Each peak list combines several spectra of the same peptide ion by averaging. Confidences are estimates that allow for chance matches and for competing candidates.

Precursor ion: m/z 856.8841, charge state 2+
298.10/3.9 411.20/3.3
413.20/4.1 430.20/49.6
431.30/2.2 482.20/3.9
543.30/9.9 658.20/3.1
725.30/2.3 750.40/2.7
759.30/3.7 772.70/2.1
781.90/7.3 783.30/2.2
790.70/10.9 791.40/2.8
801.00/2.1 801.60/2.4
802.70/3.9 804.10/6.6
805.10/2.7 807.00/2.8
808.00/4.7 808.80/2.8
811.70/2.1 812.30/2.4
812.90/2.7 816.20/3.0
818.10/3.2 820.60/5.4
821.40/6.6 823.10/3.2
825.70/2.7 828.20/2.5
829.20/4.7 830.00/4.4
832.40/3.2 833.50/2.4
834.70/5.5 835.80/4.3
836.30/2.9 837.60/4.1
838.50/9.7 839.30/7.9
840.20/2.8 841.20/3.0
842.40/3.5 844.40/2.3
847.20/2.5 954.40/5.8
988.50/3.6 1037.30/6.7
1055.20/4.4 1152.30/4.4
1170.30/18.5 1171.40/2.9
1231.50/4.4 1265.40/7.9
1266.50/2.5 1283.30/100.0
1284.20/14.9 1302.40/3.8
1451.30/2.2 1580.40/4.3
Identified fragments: b4 (411.20), y4 (430.20), y4 isotope (431.30), b5 (482.20), y5 (543.30), y6 (658.20), b7 (725.30), y7 (759.30), b8-NH3 (836.30), y8-H2O (842.40), b9 (954.40), y9 (988.50), b10-H2O (1037.30), b11-H2O (1152.30), b11 (1170.30), b11 isotope (1171.40), y11 (1231.50), b12-H2O (1265.40), b12 (1283.30), b12 isotope (1284.20), y12 (1302.40)
Candidate peptides: {"Q(pyro)AEVADQQTTDLPAEN": 0.99}
Calculated monoisotopic mass: 1711.7537 Da
Residues whose order the peaks leave open: Q1-V4, D6-Q7, Q8-T9, P13-N16

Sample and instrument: The sample comes from Rattus norvegicus. Tandem mass spectra were obtained by CID. Fragments were measured at unit resolution, so match them within 0.5 m/z.